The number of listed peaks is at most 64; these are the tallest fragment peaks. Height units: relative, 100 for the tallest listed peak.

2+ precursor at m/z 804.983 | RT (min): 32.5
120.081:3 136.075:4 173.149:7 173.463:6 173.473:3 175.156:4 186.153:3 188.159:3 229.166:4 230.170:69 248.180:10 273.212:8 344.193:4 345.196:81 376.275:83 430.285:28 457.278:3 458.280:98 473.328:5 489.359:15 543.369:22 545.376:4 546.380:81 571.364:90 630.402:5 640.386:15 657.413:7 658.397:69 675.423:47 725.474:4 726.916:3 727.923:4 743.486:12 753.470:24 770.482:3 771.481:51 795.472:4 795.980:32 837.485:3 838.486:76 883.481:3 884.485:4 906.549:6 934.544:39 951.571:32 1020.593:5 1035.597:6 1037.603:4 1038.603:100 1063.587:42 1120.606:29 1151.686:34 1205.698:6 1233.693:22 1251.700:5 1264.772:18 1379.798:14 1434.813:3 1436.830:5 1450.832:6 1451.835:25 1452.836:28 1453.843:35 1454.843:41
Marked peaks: y1 +K(tmt) 376.275; y2 +I 489.359; y3 +G 546.380; y4 +E 675.423; y5 +Y 838.486; y6 +L 951.571; y7 +S 1038.603; y8 +I 1151.686; y9 +L 1264.772; b1 +(tmt)-D 345.196; b2 +L 458.280; b3 +I 571.364; b4 +S 658.397; b5 +L 771.481; b6 +Y 934.544; b7 +E 1063.587; b8 +G 1120.606; b9 +I 1233.693; y4-H2O 657.413; y7-H2O 1020.593; b4-H2O 640.386; b5-H2O 753.470; a2 430.285; a3 543.369; a4 630.402; a5 743.486; a6 906.549; a7 1035.597; a9 1205.698; parent-H2O^2 795.980; imm Y 136.075; cleaved tag 230.170
Matches:
* (tmt)-DLISLYEGIK(tmt) (very strong)
PTMs: a TMT 6/10/11-plex tag on the N-terminus and a TMT 6/10/11-plex tag on K10 | Monoisotopic mass: 1607.9540 Da | Cleavages seen: 9 of 9 | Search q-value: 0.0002 | Source protein: GrpE protein homolog (CTHT_0016060, G0S257) | Protein positions: 181-190 | Protein's organism: Chaetomium thermophilum | Observed mass: 1607.951 Da | Order taken from the database: none

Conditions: Organism of origin: Thermochaetoides thermophila. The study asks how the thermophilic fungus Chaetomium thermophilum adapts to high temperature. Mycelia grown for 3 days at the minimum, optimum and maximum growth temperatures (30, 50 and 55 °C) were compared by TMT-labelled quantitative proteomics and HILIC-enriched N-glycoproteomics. The digesting enzyme was trypsin. Fragmentation by HCD; spectra measured on Q Exactive Plus.